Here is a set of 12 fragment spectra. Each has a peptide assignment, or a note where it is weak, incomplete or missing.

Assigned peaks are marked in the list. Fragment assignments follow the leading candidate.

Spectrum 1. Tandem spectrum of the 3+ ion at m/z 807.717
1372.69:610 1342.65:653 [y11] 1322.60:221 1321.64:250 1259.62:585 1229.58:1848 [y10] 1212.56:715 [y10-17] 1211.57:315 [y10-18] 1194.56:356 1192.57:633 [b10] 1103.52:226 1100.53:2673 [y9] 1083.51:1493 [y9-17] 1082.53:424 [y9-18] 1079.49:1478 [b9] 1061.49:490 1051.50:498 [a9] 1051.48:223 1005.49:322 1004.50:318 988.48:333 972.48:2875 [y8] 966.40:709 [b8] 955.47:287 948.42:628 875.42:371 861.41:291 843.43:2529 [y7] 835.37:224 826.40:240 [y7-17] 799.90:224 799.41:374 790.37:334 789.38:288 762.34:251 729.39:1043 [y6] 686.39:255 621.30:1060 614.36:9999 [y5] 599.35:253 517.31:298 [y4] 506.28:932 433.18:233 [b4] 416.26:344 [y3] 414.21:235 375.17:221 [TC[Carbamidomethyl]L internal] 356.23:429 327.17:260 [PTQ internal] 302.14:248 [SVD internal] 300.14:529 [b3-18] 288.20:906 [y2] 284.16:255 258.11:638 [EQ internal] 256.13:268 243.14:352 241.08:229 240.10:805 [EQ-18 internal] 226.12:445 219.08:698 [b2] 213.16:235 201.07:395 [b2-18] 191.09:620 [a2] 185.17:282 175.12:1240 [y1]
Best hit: MSVDSK[Carbamidomethyl]TC[Carbamidomethyl]LLEQENDPTQLR
Certainty: 0.65
Competing matches: MSVD[Carbamidomethyl]SKTC[Carbamidomethyl]LLEQENDPTQLR 0.05
The peaks do not settle the modification site.

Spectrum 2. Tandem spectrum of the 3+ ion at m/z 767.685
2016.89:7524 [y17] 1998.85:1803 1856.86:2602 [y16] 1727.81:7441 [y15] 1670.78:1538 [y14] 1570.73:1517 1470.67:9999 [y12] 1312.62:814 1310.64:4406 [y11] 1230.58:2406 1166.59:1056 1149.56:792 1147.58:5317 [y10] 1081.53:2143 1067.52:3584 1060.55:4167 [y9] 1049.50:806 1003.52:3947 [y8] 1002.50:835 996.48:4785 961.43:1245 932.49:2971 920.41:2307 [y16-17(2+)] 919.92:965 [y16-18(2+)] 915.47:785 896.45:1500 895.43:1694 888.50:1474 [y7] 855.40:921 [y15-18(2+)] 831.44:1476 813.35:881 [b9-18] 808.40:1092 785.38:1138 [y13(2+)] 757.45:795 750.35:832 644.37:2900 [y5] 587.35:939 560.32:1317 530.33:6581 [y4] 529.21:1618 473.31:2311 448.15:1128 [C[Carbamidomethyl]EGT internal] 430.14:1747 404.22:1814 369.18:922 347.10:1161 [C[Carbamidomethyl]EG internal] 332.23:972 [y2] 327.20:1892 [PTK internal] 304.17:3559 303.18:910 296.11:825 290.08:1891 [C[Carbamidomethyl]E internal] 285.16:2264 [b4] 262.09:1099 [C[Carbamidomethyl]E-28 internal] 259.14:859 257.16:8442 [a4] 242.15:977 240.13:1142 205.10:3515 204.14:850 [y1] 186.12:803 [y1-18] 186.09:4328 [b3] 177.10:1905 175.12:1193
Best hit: AGGVC[Carbamidomethyl]EGTVC[Carbamidomethyl]YSGDMLNPTKK[Carbamidomethyl]
Certainty: 0.60
Competing matches: AGGVC[Carbamidomethyl]EGTVC[Carbamidomethyl]YSGDMLNPTK[Carbamidomethyl]K 0.15
The peaks do not settle the modification site.

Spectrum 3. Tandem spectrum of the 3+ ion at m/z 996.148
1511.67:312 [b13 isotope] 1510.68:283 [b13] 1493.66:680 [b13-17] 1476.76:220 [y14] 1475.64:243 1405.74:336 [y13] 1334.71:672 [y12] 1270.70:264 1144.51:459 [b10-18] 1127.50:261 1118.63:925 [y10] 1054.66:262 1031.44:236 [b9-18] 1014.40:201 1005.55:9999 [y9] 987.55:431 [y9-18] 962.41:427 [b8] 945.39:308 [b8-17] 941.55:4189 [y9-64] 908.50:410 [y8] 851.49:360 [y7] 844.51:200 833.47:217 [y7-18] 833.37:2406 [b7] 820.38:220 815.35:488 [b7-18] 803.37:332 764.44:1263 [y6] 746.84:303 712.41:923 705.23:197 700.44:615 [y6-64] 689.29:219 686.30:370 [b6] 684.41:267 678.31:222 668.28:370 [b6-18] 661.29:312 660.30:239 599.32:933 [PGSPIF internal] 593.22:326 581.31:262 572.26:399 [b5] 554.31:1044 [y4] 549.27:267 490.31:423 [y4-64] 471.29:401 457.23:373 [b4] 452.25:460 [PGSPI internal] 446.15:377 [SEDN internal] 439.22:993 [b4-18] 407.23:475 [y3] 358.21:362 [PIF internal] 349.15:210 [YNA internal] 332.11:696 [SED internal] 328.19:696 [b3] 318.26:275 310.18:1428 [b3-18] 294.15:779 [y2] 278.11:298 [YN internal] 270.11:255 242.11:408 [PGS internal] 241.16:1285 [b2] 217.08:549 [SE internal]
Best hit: [Formyl]-VLSEDNFESLYNAAASEIPGSPIFIM[Oxidation]K
Certainty: 0.85
Competing matches: none in contention
Explained intensity: 86%

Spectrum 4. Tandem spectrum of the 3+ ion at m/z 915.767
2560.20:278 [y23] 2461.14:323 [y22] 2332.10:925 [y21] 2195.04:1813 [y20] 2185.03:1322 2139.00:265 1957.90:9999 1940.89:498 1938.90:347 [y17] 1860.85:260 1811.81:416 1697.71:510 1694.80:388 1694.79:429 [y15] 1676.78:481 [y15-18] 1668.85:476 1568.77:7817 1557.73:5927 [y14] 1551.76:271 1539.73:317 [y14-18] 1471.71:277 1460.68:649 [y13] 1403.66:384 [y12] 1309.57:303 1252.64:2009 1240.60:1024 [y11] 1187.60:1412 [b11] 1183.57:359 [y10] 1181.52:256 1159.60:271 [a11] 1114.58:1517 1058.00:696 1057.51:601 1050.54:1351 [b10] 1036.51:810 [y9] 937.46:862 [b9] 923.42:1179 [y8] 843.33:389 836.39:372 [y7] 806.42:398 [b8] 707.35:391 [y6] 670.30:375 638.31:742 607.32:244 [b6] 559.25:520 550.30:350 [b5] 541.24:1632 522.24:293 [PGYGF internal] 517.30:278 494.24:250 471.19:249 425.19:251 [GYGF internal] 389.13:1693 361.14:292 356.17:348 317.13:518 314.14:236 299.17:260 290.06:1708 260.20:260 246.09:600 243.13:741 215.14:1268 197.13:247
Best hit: IAVEHGAQMIHPGYGFLSENAEFAR with an M+1 precursor
Certainty: 0.90
Competing matches: none in contention
Explained intensity: 35%

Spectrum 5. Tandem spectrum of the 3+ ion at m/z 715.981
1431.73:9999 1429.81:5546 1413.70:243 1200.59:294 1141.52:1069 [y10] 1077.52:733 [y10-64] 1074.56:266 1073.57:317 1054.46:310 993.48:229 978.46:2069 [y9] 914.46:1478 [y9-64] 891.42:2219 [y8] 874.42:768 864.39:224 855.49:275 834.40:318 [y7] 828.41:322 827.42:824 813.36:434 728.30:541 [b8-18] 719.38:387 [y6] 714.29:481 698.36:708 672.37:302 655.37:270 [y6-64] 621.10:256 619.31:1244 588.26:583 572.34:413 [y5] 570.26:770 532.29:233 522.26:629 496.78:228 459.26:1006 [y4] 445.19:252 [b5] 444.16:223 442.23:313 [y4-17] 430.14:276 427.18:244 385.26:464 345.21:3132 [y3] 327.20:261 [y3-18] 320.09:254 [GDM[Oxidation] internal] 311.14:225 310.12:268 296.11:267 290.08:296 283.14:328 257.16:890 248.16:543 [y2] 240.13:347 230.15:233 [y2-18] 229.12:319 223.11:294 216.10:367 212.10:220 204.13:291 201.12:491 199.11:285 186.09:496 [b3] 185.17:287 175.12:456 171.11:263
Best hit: AGGVC[Carbamidomethyl]E[Methyl]GTVC[Carbamidomethyl]YSGDM[Oxidation]LNPTK
Certainty: 0.85
Competing matches: none in contention
Explained intensity: 33%

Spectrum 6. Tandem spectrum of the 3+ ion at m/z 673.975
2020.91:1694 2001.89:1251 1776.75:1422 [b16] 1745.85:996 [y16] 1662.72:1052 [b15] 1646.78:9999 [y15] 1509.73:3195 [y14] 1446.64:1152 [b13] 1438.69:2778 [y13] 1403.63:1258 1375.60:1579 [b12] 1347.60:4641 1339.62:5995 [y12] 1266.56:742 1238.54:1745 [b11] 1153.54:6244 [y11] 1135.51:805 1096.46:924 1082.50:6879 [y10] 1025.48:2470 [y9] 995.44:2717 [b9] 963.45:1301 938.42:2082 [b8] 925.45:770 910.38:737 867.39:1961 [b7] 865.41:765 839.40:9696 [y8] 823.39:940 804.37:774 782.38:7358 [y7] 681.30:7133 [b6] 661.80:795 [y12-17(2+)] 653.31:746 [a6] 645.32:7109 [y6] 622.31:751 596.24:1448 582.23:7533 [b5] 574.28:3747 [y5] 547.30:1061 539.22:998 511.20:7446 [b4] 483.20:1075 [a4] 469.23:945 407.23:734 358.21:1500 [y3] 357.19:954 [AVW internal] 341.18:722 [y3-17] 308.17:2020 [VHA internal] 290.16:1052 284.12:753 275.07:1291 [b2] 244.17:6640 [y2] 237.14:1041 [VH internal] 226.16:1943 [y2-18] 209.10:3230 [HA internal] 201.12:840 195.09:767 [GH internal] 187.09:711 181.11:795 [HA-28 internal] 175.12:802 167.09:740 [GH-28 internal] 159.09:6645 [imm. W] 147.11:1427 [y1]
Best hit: [Formyl]-MDVHAVWAGWGHASENPK
Certainty: 0.85
Competing matches: none in contention
Explained intensity: 83%

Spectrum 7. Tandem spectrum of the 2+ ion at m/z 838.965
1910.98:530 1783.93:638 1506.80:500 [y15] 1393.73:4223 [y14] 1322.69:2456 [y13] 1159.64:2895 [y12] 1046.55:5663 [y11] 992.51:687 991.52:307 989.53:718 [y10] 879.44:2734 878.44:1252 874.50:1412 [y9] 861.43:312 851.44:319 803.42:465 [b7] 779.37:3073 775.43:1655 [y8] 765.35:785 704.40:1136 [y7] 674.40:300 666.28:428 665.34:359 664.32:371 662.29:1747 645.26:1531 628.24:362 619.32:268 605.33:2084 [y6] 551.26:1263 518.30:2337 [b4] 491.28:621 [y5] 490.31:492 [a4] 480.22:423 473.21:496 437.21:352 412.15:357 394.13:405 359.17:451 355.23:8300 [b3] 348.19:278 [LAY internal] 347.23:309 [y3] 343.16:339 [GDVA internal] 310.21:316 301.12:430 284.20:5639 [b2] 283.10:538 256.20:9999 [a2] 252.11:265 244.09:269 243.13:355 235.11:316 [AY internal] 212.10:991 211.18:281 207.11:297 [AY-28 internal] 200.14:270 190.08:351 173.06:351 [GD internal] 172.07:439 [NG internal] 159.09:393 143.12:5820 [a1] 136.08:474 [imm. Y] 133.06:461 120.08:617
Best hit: [Carbamidomethyl]-LLAYLGDVAVNGSSIK
Certainty: 0.85
Competing matches: none in contention
Explained intensity: 70%

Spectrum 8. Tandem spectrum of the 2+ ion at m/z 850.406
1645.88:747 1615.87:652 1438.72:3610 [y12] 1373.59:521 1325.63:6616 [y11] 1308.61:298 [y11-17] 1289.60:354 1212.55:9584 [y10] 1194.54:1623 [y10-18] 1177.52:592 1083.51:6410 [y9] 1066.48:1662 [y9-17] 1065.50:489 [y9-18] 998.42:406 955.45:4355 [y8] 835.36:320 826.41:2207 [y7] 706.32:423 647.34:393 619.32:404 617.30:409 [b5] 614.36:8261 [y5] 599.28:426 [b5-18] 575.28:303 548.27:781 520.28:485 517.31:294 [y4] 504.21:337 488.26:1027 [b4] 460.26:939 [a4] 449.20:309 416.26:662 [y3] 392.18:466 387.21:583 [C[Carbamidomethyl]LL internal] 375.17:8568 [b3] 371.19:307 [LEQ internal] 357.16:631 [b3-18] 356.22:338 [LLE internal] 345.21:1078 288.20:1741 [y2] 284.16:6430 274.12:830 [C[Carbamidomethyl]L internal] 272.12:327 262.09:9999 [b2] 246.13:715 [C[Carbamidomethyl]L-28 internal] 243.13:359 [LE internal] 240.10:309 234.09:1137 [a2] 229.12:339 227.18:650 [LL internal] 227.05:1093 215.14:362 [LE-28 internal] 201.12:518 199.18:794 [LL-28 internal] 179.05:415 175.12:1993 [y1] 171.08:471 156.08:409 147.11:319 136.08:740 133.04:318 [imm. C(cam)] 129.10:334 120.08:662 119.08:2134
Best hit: TC[Carbamidomethyl]LLEQEN[Ammonia-loss]DPTQLR
Certainty: 0.75
Competing matches: none in contention

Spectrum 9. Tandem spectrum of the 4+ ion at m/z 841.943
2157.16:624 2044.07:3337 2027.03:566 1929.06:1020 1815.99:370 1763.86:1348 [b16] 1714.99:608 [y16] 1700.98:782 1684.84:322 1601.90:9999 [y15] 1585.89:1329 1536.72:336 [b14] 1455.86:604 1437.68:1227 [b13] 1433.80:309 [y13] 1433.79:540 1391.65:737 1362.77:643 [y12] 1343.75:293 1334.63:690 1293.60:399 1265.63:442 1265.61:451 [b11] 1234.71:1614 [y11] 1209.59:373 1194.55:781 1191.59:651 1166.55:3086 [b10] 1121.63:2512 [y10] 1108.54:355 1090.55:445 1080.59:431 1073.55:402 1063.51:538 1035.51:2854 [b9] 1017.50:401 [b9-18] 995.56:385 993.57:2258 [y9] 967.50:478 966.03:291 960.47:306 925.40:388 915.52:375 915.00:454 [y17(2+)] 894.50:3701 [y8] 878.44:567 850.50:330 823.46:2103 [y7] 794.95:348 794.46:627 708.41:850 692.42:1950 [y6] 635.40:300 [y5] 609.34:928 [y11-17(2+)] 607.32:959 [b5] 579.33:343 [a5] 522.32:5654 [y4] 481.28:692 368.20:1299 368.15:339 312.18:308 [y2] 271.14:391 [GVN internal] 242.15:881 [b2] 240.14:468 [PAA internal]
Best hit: LQVEHPTTEMVS[Formyl]GVNLPAAQLQVAMGIPLHR
Certainty: 0.85
Competing matches: none in contention
Explained intensity: 66%

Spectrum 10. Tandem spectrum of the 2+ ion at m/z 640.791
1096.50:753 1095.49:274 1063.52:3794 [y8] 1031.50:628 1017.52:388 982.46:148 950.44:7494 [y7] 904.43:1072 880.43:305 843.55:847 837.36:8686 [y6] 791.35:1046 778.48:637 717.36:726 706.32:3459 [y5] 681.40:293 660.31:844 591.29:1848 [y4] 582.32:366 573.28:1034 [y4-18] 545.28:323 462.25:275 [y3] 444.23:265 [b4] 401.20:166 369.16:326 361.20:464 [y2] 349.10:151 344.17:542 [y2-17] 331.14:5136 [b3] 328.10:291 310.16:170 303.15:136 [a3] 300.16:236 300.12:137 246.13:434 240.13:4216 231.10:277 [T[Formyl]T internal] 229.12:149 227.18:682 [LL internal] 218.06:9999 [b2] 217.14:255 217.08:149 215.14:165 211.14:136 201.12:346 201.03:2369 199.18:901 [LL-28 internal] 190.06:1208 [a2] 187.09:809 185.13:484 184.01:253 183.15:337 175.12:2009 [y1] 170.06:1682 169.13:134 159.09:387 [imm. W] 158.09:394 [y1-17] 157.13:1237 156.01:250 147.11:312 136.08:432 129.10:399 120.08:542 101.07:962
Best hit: GC[Carbamidomethyl]LLMDT[Formyl]TWR
Certainty: 0.80
Competing matches: GC[Carbamidomethyl]LLMDTT[Formyl]WR 0.10
The peaks do not settle the modification site.

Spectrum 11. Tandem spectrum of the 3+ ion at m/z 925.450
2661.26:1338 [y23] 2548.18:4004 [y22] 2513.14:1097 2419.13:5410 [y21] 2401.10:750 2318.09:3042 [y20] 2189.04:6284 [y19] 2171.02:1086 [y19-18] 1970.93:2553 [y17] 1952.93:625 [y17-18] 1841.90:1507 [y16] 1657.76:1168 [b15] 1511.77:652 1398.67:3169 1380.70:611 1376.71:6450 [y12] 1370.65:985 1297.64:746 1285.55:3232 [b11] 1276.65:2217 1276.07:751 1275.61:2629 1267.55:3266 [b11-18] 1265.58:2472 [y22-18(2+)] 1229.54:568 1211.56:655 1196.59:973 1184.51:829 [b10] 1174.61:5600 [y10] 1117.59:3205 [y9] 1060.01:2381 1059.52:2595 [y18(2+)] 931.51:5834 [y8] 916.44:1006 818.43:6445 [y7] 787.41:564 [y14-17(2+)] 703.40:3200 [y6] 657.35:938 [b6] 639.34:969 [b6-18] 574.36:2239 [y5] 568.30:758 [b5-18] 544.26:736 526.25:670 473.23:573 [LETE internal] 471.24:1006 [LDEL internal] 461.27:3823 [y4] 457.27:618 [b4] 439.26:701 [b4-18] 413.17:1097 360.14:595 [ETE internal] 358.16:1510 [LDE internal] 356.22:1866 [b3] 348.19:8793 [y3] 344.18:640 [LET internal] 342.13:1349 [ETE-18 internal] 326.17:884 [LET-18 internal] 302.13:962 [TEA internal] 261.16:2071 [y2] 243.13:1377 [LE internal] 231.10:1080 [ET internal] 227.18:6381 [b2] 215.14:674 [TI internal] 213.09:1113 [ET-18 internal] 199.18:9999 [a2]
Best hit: LLETEAFEDNTITTGWLDELISNK + a sodium ion in place of a proton (+21.982 Da) (site open)
Certainty: 0.90
Competing matches: none in contention

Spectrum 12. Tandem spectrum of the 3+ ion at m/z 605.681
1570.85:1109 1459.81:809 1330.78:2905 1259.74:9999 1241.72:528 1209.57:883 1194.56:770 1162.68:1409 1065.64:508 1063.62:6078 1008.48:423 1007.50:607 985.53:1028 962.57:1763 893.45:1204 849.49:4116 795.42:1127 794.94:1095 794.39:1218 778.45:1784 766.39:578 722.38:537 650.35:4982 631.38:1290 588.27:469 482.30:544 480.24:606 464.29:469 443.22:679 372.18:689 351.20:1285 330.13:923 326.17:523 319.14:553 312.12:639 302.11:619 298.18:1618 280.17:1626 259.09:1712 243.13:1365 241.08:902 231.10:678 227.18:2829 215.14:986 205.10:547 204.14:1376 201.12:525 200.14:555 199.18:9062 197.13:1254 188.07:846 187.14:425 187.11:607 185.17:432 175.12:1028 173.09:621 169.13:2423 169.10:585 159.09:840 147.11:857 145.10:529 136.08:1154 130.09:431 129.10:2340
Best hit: unassigned

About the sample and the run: The sample was prepared from Sordaria macrospora. Peptides were produced with trypsin as the protease. Spectra were acquired on Q Exactive HF. Where isotope peaks gave a fragment's charge, it was converted to its singly charged m/z.